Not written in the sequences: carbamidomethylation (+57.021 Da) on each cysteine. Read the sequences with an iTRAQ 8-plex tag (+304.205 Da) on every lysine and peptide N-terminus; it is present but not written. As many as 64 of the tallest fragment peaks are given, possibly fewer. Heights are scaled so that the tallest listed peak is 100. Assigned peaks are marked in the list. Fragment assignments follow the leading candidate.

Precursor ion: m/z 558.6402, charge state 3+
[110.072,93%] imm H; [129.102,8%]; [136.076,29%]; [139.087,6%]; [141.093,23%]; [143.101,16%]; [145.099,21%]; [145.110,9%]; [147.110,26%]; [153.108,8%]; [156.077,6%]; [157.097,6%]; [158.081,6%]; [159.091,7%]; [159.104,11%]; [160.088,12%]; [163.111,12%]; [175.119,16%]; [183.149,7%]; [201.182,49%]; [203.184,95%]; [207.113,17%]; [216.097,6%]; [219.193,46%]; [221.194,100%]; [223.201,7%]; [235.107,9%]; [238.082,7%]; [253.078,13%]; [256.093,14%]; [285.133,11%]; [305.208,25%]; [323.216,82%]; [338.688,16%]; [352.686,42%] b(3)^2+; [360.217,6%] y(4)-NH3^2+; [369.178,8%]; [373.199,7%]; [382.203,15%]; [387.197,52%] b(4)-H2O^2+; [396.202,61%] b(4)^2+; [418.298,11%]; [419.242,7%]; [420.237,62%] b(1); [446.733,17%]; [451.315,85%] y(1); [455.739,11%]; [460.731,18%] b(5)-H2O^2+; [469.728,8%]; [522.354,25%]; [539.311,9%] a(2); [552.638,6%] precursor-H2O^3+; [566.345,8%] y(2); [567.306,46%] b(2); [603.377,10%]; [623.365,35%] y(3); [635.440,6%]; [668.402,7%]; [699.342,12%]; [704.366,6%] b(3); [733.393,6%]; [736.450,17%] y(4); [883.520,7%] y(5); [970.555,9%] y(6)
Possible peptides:
1. DFHSFLGDK: 99%
Modified residues: only the fixed ones
Formula: C63[13C]14H116N18[15N]2O21
Error: -2.8 ppm
Explained intensity: 39%
Backbone bonds with an ion: 8 of 8
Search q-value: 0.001
Protein match: 1-Cys peroxiredoxin (C7M84_018764, A0A423SGR7)
Position in protein: 21-29
Species: Penaeus vannamei
Cleavage: one end was not made by the enzyme
Residues the ladder does not order: none

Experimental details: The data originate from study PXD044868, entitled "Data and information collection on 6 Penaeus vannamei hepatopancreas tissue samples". Source species: Penaeus vannamei. Recorded for this sample: material: hepatopancreas; treatment: white spot syndrome virus infection; time: 12 h post infection. Cleavage enzyme: trypsin. MS instrument: Q Exactive HF.